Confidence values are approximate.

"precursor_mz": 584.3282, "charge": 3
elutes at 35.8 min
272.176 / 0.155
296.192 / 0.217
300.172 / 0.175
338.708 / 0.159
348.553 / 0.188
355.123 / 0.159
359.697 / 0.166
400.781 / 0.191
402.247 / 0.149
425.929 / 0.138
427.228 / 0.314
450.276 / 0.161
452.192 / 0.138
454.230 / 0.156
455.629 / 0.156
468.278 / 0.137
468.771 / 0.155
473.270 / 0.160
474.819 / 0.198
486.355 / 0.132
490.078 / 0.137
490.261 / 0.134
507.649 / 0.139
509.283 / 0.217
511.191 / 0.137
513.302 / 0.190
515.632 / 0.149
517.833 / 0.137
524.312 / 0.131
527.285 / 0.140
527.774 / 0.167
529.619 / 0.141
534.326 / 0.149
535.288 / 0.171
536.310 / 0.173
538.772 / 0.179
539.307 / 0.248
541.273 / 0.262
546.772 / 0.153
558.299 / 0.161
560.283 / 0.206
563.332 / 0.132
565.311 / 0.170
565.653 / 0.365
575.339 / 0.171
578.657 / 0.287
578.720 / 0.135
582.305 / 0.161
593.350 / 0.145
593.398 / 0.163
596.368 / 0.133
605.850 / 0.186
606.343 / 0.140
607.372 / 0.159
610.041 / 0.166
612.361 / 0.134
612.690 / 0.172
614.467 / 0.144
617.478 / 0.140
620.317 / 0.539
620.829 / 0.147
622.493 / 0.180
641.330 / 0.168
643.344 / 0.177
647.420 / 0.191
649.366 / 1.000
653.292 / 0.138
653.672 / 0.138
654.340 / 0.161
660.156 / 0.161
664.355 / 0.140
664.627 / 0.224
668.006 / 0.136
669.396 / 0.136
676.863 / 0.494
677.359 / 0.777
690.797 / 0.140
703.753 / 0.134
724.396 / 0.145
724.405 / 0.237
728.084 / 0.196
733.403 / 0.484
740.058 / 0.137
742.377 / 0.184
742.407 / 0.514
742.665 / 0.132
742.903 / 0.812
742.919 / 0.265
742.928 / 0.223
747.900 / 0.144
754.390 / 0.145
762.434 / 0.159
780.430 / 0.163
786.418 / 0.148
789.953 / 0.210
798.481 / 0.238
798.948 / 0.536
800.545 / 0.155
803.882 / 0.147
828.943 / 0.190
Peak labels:
y5	614.47
y6 +W	800.55
y6^2	400.78
y10^2	605.85
y11^2 +S	649.37
y12^2 +W	742.41
y13^2 +L	798.95
b5	541.27
y12-H2O^2	733.40
y13-H2O^2	789.95
prec-NH3^3	578.66
y12^2 iso1	742.90
Possible sequences: {"GPLWSGSHEWKKLIL": "90%"}
Modified residues: none | Calculated monoisotopic mass: 1749.9566 Da | Precursor error: +3.5 ppm | Explained intensity: 23% | Backbone bonds with an ion: 6 of 14 | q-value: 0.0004 | Precursor neutral mass: 1749.963 Da | Stretches of unproven order: G1-P2, G6-E9, K11-L15

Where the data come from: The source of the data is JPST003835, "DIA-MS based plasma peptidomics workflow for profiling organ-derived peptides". Sample origin: Mus musculus. Sample conditions: material: liver; extract: endogenous peptide extract. No digest: the peptides were measured without adding a protease. Source instrument: timsTOF HT.